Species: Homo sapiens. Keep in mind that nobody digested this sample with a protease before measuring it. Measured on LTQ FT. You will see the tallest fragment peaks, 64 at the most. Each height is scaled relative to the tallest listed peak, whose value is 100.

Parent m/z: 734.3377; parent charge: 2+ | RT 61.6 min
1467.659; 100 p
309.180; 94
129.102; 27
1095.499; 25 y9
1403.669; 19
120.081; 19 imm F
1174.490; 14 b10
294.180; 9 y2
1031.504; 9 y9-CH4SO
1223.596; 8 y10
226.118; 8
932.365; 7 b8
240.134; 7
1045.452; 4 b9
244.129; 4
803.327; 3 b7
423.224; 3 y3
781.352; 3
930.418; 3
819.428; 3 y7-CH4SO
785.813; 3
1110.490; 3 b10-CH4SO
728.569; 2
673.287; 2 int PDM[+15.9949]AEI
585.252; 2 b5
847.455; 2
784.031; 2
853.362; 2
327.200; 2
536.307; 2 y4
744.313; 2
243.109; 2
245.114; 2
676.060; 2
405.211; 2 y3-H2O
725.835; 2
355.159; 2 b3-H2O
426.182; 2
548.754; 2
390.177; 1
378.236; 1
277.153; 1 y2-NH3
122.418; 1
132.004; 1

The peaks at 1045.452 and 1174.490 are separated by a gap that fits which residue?
Taking the difference yields 129.038, in agreement with glutamate (E), residue mass 129.043.

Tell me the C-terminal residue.
F = phenylalanine.

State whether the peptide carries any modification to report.
Yes, modified as follows: acetylation on the N-terminus and oxidation on M6.

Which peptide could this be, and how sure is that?
[+42.0106]-SDKPDM[+15.9949]AEIEKF, confident

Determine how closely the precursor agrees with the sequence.
The error is +0.6 ppm, given a calculated m/z of 734.3372.

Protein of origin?
Thymosin beta-4 (TMSB4X, P62328), residues 2 to 13.

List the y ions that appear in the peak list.
y2, y3, y4, y9 and y10.